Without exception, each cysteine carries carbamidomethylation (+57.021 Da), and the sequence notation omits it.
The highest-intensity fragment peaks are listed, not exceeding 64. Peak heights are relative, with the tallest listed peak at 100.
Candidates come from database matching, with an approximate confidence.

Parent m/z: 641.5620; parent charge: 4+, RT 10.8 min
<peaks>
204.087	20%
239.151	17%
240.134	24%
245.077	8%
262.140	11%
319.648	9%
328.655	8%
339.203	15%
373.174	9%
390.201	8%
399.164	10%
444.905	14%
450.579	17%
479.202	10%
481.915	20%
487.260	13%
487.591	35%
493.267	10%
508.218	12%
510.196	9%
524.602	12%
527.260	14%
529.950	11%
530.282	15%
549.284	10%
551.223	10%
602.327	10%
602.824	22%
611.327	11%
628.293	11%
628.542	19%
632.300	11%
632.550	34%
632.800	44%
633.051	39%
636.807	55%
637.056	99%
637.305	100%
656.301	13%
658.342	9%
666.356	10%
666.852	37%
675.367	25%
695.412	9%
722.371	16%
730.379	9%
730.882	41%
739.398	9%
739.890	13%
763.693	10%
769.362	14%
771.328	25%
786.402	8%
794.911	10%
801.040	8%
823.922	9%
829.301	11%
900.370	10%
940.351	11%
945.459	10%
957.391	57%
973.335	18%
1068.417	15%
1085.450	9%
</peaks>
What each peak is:
y(2) +DK: 262.14
y(3) +Q: 390.20
y(4) +H: 527.26
y(5) +E: 656.30
y(5)++: 328.66
y(6) +D: 771.33
y(7) +E: 900.37
y(8) +G: 957.39
y(8)++: 479.20
y(9) +Q: 1085.45
y(19)+++: 769.36
b(10)++: 611.33
b(11)++ +Q: 675.37
b(11)+++: 450.58
b(12)++ +Q: 739.40
b(12)+++: 493.27
y(3)-NH3: 373.17
y(5)-H2O++: 319.65
y(9)-NH3: 1068.42
b(2)-H2O: 239.15
b(2)-NH3: 240.13
b(3)-NH3: 339.20
b(6)-NH3: 695.41
b(10)-H2O++: 602.33
b(10)-NH3++: 602.82
b(11)-H2O++: 666.36
b(11)-NH3++: 666.85
b(12)-H2O++: 730.38
b(12)-NH3++: 730.88
b(13)-NH3++: 794.91
b(16)-NH3++: 945.46
parent-H2O++++: 636.81
parent-NH3++++: 637.06
int. ED: 245.08
int. HEDQ: 510.20
parent-NH3++++ 13C: 637.31
First choice: QKVEKVKHEDQQQGEDEHQDK as its M+1 isotope (prob. 90%)
Modified residues: none; Elemental formula: C105H168N34O41; Bonds covered: 11 of 20; Protein: Beta-casein (CSN2, P05814); Position in protein: 34-54

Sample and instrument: The biological source of the sample is Homo sapiens. Sample conditions: material: breast milk. enzyme=trypsin. Method used for fragmentation: HCD.